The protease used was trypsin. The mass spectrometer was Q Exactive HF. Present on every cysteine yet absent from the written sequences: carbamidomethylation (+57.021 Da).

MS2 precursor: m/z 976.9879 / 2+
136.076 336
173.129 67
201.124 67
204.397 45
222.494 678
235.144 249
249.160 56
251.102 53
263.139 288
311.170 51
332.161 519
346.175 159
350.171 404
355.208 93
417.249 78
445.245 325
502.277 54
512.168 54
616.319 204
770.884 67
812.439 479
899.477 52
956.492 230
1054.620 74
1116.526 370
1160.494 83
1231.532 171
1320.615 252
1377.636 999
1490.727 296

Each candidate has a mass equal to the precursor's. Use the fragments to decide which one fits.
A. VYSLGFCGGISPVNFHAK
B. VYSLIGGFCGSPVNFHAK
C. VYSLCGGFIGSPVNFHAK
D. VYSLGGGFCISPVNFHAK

Answer: B
Compare the matched b and y ions: 8 for A, 12 for B, 9 for C and 8 for D.

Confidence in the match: secure, 99%
Marked peaks: y3 = 355.208, y4 = 502.277, y5 = 616.319, y7 = 812.439, y8 = 899.477, y9 = 956.492, y10 = 1116.526, y12 = 1320.615, y13 = 1377.636, y14 = 1490.727, b2 = 263.139, b3 = 350.171, y2-NH3 = 201.124, b3-H2O = 332.161, b4-H2O = 445.245, a2 = 235.144, int YS = 251.102, int PVN = 311.170, immonium Y = 136.076